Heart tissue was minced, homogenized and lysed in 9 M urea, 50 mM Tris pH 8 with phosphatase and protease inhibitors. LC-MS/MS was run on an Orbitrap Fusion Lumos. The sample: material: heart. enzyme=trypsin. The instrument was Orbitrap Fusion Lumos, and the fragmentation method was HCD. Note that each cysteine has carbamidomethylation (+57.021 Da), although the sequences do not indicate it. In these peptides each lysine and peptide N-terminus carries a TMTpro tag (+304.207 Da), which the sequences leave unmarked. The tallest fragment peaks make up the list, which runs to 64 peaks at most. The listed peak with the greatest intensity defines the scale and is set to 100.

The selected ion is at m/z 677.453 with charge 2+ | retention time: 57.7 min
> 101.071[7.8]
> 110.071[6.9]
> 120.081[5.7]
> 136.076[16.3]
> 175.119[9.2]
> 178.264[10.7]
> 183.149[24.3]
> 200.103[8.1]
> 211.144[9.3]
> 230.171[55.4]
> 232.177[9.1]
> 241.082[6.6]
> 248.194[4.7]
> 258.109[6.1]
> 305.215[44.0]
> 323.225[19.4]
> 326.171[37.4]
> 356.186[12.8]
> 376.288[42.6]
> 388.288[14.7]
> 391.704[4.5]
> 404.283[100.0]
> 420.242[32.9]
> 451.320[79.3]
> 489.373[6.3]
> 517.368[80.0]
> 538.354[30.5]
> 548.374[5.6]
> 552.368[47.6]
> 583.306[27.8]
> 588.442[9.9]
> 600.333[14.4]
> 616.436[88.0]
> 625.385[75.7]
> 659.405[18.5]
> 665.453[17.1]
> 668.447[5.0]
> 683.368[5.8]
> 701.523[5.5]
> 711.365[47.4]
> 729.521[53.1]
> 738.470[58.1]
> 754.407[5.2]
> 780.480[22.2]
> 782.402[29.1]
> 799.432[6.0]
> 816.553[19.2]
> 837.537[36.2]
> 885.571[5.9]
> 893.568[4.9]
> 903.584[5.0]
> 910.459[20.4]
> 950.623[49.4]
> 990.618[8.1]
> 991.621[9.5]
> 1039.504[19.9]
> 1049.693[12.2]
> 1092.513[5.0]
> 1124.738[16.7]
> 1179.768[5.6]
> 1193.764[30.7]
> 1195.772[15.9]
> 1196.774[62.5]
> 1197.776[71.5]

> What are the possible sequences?
VLVISSK 99%

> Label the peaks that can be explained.
- cleaved tag, 305.215
- a1, 376.288
- b1, 404.283
- y1, 451.320
- a2, 489.373
- b2, 517.368
- y2, 538.354
- a3, 588.442
- b3, 616.436
- y3, 625.385
- p-H2O 2+, 668.447
- a4, 701.523
- b4, 729.521
- y4, 738.470
- b5, 816.553
- y5, 837.537
- b6-H2O, 885.571
- b6, 903.584
- y6, 950.623
Probable co-eluting peptide: DYQAQEPLDLTK (3+, m/z 677.04): y2 552.368, b2 583.306, y3 665.453, b3 711.365, y4 780.480, b4 782.402, y5 893.568, b5 910.459, y6 990.618, b6 1039.504